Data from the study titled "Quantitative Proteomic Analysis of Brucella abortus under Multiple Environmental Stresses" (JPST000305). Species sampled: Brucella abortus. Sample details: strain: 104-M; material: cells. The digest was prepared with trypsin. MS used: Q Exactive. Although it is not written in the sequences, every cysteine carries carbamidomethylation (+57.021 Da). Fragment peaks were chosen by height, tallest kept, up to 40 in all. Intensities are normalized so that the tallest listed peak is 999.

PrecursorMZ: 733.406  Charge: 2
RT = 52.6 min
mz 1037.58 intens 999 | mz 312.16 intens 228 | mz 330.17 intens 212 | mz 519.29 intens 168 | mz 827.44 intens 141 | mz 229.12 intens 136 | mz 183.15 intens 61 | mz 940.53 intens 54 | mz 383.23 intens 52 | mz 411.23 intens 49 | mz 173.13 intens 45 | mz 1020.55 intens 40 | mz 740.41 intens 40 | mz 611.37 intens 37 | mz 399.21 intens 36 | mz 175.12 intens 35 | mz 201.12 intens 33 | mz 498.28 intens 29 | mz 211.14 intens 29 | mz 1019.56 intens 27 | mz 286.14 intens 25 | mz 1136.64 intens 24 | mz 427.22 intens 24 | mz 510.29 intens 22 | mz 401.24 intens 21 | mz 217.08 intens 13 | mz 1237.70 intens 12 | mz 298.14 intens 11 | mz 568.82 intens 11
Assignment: IDTVPLSEIVSHR (almost certain, 99%)
Mods: none; Chemical formula: C64H108N18O21; Calculated monoisotopic mass: 1464.7936 Da; Share of listed intensity explained: 92%; Bonds covered: 10 of 12; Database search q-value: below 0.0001; From protein: Iron compound ABC transporter, periplasmic iron compound-binding protein, hypothetical (BruAb2_0530, Q578I6); Residues: 313-325; Taxon: Brucella abortus; Measured neutral mass: 1464.797 Da; Order taken from the database: I1-D2, S11-H12
Fragment matches: 175.12 -> y(1) | 201.12 -> a(2) | 211.14 -> internal-PL | 217.08 -> internal-DT | 229.12 -> b(2) | 312.16 -> b(3)-H2O | 330.17 -> b(3) | 399.21 -> y(3) | 411.23 -> b(4)-H2O | 427.22 -> internal-PLSE | 498.28 -> y(4) | 510.29 -> y(9)-H2O 2+ | 519.29 -> y(9) 2+ | 568.82 -> y(10) 2+ | 611.37 -> y(5) | 740.41 -> y(6) | 827.44 -> y(7) | 940.53 -> y(8) | 1019.56 -> y(9)-H2O | 1020.55 -> y(9)-NH3 | 1037.58 -> y(9) | 1136.64 -> y(10) | 1237.70 -> y(11)